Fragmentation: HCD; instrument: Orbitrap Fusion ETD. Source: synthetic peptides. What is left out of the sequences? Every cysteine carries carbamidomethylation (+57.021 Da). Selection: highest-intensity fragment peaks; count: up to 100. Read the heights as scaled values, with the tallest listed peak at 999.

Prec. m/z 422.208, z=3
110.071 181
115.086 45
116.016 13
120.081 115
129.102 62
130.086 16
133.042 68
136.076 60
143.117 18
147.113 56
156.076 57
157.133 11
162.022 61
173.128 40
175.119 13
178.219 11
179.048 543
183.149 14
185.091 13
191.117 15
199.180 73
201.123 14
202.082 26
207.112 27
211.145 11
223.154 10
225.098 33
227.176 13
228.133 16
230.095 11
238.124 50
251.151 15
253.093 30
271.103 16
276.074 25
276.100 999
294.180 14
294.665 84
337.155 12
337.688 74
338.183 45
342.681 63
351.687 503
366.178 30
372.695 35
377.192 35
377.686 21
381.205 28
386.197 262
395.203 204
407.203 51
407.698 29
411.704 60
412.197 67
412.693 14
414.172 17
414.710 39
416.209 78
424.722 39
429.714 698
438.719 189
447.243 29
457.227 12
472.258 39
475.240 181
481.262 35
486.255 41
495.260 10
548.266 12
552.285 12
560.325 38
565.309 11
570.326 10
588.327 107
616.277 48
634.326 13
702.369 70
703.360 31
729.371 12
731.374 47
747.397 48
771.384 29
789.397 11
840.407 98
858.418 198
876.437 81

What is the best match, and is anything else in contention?
* HSLHLNSSIPC	99%

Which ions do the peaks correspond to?
276.100 y2, 429.714 b8-H2O++, 179.048 y1, 351.687 b6++, 386.197 b7-H2O++, 395.203 b7++, 858.418 b8-H2O, 438.719 b8++, 475.240 b4, 110.071 imm H, 588.327 b5, 294.665 b5++, 876.437 b8, 416.209 precursor-H2O+++, 702.369 b6, 133.042 imm C(cam), 342.681 b6-H2O++, 238.124 b4++, 338.183 b3, 486.255 b9-H2O++, 173.128 internal SL-CO, 560.325 a5, 225.098 b2, 771.384 b7-H2O, 447.243 a4, 202.082 internal NS, 228.133 internal LN, 251.151 internal LH, 183.149 internal IP-CO, 201.123 internal SL, 457.227 b4-H2O, 789.397 b7, 211.145 internal IP, 495.260 b9++, 223.154 internal LH-CO

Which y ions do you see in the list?
y1 and y2.

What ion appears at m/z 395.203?
It is b7++ at m/z 395.203: the first 7 residues (HSLHLNS), charge 2+.